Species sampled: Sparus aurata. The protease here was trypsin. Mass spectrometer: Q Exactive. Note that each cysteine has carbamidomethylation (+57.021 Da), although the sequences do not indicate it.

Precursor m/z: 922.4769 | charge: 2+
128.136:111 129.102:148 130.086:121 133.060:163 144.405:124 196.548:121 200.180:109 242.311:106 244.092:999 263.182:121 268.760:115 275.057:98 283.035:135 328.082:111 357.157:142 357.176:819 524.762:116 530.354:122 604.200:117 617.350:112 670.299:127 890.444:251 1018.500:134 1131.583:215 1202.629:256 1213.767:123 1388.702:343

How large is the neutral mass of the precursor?
The value is 1842.939 Da, the product of (m/z − 1.00728) and 2.

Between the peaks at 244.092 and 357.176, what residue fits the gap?
A residue mass of 113.084, that of leucine or isoleucine (L/I), matches the observed gap of 113.084.

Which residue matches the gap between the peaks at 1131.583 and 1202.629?
The separation is 71.046, consistent with alanine (A) at residue mass 71.037.

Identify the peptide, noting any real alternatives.
DQLVWALQTGDLEEVK, probability 99%

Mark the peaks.
mz,ion
129.102,y1-H2O
130.086,y1-NH3
244.092,b2
357.176,b3
617.350,y5
890.444,y8
1018.500,y9
1131.583,y10
1202.629,y11
1388.702,y12